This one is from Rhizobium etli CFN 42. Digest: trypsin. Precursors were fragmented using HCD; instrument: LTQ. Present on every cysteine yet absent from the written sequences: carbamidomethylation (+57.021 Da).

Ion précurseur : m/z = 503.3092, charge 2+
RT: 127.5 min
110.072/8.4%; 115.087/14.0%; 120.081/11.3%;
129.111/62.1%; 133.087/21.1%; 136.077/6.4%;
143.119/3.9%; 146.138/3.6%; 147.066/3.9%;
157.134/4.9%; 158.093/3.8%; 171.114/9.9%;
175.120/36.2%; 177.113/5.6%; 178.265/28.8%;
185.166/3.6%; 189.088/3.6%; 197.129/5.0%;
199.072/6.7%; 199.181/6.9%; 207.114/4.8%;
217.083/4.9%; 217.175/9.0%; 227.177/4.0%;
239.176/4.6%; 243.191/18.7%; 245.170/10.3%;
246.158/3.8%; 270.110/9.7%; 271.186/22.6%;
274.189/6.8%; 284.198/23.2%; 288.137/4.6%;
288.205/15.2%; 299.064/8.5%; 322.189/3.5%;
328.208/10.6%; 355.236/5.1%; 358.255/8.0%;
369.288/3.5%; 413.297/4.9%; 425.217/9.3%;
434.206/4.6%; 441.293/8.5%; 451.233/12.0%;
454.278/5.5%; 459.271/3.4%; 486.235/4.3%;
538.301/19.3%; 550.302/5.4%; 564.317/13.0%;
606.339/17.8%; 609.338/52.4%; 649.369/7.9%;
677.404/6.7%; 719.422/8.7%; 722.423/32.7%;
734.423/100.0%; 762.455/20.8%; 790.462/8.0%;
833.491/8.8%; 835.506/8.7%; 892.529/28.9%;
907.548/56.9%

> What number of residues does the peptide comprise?
It has 9 residues.

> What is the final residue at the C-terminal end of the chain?
Residue: arginine (R).

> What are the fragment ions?
m/z 175.120: y1
m/z 425.217: y3
m/z 538.301: y4
m/z 609.338: y5
m/z 722.423: y6
m/z 835.506: y7
m/z 892.529: y8
m/z 171.114: b2
m/z 284.198: b3
m/z 158.093: y1-NH3
m/z 143.119: a2
m/z 355.236: internal-GLLA
m/z 136.077: immonium Y

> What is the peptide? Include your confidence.
IGLLAISYR
Assignment confidence: 99%
Lower-ranked matches: -

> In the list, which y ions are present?
y1, y3, y4, y5, y6, y7 and y8.